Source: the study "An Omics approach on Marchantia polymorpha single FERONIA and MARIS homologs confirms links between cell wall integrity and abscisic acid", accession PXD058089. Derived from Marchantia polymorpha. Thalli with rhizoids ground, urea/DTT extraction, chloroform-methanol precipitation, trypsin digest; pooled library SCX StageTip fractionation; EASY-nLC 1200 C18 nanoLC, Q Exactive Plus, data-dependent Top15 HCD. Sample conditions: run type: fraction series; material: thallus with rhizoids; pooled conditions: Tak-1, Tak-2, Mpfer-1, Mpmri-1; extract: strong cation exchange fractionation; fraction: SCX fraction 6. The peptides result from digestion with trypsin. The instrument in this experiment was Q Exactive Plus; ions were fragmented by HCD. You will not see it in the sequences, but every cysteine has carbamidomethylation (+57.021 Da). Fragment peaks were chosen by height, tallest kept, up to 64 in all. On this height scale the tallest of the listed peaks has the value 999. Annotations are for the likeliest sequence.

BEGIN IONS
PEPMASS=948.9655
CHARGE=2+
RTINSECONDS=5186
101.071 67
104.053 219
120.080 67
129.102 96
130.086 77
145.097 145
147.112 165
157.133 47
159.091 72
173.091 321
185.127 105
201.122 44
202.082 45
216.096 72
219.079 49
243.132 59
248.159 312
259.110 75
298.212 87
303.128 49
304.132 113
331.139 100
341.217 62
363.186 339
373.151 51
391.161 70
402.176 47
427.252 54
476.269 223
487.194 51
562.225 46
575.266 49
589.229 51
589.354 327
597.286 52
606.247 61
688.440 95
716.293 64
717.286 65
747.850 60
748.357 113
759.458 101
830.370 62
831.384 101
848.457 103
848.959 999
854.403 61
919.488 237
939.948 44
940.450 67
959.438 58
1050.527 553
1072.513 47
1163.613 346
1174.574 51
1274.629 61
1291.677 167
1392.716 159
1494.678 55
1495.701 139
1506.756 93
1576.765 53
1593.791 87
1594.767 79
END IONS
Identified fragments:
mz,ion
1050.53,y9
1163.61,y10
363.19,y3
589.35,y5
173.09,b2
248.16,y2
919.49,y8
476.27,y4
104.05,M immonium
1291.68,y11
147.11,y1
1392.72,y12
145.10,a2
304.13,b3
759.46,y7
129.10,y1-H2O
1506.76,y13
1593.79,y14
130.09,y1-NH3
216.10,int(NT)
391.16,b4
101.07,Q immonium
940.45,precursor-NH3(2+)
717.29,b7-NH3
830.37,b8-NH3
606.25,b6
854.40,y15-NH3(2+)
1576.77,y14-NH3
589.23,b6-NH3
487.19,b5-H2O
373.15,b4-H2O
219.08,int(MS)
303.13,int(SNT)
202.08,int(SN)
939.95,precursor-H2O(2+)
Rank 1: TAMSNTQIMCAVLLDTK
Estimated probability: 99%
Runners-up: none close
Modified residues: only the fixed ones; Elemental formula: C78H137N21O27S3; Monoisotopic mass: 1895.9155 Da; Bonds covered: 14 of 16; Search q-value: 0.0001; From protein: Pyruvate kinase (AXG93_4080s1050, A0A176VWU9); Organism: Marchantia polymorpha; Observed mass: 1895.916 Da; Order not shown by the fragments: T1-A2, A11-V12